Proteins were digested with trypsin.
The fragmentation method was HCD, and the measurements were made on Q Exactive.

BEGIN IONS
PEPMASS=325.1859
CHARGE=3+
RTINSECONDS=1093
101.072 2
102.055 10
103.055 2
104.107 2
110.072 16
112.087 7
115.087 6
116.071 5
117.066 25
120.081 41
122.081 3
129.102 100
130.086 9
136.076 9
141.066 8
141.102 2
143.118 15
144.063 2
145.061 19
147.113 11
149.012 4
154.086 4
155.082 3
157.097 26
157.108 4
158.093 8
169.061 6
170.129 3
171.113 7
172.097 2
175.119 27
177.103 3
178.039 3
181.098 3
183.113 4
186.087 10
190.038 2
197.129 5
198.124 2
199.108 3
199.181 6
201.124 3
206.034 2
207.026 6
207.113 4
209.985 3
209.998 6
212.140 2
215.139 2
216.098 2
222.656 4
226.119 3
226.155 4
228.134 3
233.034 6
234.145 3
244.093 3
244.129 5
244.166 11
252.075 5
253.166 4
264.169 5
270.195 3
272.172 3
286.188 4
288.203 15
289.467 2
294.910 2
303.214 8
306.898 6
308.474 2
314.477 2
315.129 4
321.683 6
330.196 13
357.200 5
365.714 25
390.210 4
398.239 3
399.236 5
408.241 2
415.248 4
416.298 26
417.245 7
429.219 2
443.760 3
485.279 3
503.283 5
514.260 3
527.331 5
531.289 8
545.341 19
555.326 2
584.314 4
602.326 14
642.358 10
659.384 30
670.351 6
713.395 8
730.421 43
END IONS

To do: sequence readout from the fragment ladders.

Precursor: m/z 325.1859; charge: 3+; neutral mass: 972.536 Da.

Here is the y series, read from the C-terminus and starting from water plus a proton (19.018):
y1 147.113: +128.095 = K
y2 303.214: +156.101 = R
y3 416.298: +113.084 = L/I
y4 545.341: +129.043 = E
y5 659.384: +114.043 = N
y6 730.421: +71.037 = A
Interval from the last y ion to the full peptide (MH+): 243.12 = tentatively D + K, or R + S, order unknown

Reading the b ions from the N-terminus, with a proton (1.007) as the start:
b2 145.061: +144.054 = tentatively G + S, order unknown
b3 244.129: +99.068 = V

So far the sequence reads {144.054}VANELRK, with masses in place of the unread parts. L is written for L/I.

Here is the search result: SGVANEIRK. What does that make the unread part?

SG weighs 144.053, for the gap of 144.054.
The peptide's calculated mass is 972.535 Da.

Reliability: 0.99
Annotation: 129.102: y1-H2O; 730.421: y6; 659.384: y5; 416.298: y3; 365.714: y6(2+); 117.066: a2; 145.061: b2; 545.341: y4; 330.196: y5(2+); 147.113: y1; 102.055: immonium E; 642.358: y5-NH3; 130.086: y1-NH3; 713.395: y6-NH3; 303.214: y2; 112.087: immonium R-NH3; 321.683: y5-NH3(2+); 357.200: y6-NH3(2+); 399.236: int. EIR; 264.169: y4-H2O(2+); 244.129: b3; 527.331: y4-H2O; 315.129: int. ANE; 286.188: y2-NH3; 415.248: y7(2+); 226.119: b3-H2O; 443.760: y8(2+); 228.134: int. GVA